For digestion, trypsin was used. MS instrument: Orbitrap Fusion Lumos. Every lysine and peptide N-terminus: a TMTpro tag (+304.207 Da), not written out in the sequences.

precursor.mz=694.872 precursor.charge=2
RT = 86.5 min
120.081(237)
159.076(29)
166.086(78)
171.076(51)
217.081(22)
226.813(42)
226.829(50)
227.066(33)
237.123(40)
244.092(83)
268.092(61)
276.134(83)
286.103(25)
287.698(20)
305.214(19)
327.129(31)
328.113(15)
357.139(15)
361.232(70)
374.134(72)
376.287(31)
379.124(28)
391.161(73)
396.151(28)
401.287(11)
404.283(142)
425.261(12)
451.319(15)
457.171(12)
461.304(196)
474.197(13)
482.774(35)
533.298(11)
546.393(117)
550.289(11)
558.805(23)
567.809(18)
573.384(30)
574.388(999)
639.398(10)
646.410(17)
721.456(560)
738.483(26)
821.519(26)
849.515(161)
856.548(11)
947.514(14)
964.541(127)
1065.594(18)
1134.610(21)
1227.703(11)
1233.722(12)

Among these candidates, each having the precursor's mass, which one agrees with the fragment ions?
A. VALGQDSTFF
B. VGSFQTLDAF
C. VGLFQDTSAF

C

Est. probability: 99%
Labelled peaks:
Imm-F: 120.081
int(SA): 159.076
y1+: 166.086
int(DT): 217.081
y2+: 237.123
int(QD): 244.092
int(FQ): 276.134
tag ion: 305.214
a1+: 376.287
int(FQD): 391.161
b1+: 404.283
b2+: 461.304
a3+: 546.393
b3+: 574.388
b4+: 721.456
a5+: 821.519
b5+: 849.515
b6-NH3+: 947.514
b6+: 964.541
b7+: 1065.594
b8-H2O+: 1134.610